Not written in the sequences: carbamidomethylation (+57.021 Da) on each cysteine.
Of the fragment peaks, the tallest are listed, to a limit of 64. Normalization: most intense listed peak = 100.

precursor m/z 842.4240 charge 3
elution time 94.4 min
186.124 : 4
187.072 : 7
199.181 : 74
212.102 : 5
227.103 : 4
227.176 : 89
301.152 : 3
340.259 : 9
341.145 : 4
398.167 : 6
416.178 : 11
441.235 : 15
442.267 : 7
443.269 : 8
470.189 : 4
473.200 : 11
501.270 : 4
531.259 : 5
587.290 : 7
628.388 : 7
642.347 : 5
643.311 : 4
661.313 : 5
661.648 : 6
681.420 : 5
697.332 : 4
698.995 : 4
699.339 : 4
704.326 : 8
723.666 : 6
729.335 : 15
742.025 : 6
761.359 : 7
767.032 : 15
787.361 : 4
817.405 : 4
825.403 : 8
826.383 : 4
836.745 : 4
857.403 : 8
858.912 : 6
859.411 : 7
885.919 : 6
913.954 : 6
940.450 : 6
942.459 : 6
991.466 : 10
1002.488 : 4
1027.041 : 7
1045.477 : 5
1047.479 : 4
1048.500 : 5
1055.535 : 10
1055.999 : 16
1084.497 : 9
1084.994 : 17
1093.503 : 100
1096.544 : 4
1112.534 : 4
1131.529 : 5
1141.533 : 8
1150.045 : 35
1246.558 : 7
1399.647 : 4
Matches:
1) LILPEQDRKADDESKGSGLGPNEG (good)
Mods: none
Molecular formula: C105H173N31O41
Theoretical neutral mass: 2524.2405 Da
Precursor mass error: +3.8 ppm
Matched intensity: 69%
From protein: Protein AHNAK2 (AHNAK2, Q8IVF2)
Protein positions: 5772-5795
Measured neutral mass: 2524.250 Da
Residues the ladder does not order: P4-D7, R8-D11, S14-K15, G16-S17, G18-L19, P21-G24
What each peak is: y4 (416.18); y5 (473.20); y7 (643.31); y9 (787.36); y11 (1002.49); y12 (1131.53); y13 (1246.56); y17(2+) (858.91); y21(2+) (1093.50); y21(3+) (729.34); y22(2+) (1150.05); y22(3+) (767.03); b2 (227.18); b3 (340.26); b19(2+) (1027.04); b20(2+) (1055.54); y2-18 (187.07); y4-18 (398.17); y21-18(2+) (1084.50); y21-17(2+) (1084.99); y22-17(2+) (1141.53); a2 (199.18); prec-17(3+) (836.75); int KG (186.12); int PN (212.10); int PE (227.10); int PNE (341.15); int PEQD (470.19); y17(2+) isotope (859.41)

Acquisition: The analysed material came from Homo sapiens. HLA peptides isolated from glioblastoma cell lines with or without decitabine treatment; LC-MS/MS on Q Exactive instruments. Recorded for this sample: material: glioblastoma cell line cells. Fragmented using HCD.